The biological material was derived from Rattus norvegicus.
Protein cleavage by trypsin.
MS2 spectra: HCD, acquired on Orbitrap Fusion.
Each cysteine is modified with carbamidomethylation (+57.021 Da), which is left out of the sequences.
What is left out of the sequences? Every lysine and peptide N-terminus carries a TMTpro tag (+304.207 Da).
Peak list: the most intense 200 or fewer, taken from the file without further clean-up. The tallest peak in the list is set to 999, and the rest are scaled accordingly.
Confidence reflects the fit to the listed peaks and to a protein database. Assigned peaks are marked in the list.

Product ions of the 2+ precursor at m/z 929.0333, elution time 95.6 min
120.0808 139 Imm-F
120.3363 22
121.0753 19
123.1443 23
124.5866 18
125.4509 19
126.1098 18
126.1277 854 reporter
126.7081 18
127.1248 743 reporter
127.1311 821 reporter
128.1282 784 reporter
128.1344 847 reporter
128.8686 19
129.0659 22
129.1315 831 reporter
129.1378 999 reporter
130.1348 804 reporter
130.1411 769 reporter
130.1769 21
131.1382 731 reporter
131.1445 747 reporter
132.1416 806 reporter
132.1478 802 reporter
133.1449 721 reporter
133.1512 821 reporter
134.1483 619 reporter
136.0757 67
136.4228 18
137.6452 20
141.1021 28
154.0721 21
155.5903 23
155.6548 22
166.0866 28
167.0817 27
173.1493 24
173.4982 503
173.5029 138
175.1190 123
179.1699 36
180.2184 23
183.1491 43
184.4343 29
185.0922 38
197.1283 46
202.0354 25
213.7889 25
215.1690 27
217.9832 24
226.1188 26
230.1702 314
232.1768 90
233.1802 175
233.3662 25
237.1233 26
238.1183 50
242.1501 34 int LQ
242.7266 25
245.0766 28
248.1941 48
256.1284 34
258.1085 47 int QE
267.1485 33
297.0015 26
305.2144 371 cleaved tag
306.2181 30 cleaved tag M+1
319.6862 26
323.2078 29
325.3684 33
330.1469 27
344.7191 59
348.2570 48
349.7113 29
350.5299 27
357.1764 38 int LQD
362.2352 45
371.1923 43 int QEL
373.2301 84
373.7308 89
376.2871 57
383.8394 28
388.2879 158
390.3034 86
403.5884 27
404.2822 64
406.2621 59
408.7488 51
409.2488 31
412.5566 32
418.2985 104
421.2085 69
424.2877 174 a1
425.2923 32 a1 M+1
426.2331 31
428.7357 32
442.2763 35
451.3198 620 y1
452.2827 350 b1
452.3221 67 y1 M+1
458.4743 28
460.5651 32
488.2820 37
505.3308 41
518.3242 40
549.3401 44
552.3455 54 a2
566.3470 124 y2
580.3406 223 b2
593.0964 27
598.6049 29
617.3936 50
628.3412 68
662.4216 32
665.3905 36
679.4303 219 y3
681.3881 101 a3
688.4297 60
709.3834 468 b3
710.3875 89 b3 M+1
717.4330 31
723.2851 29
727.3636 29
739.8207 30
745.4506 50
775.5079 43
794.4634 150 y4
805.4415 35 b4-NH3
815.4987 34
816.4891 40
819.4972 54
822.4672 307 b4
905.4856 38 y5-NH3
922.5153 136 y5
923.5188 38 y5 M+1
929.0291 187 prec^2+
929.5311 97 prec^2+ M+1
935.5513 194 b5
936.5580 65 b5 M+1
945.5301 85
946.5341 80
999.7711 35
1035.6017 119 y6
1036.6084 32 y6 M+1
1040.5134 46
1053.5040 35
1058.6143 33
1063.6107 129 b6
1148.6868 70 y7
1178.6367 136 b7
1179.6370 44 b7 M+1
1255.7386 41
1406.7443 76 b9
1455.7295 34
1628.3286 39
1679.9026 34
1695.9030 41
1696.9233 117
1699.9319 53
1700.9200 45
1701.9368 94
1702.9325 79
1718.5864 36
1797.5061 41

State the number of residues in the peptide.
10 residues.

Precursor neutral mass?
The neutral mass is 1856.052 Da, from (m/z − 1.00728) × 2.

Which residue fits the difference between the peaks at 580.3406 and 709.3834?
Subtraction gives 129.0428, which matches the residue mass of glutamate (E) (129.0426).

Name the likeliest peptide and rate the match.
1. FQELLQDLDK, 99%

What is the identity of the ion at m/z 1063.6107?
m/z 1063.6107 is b6: the first 6 residues (FQELLQ), charge 1+.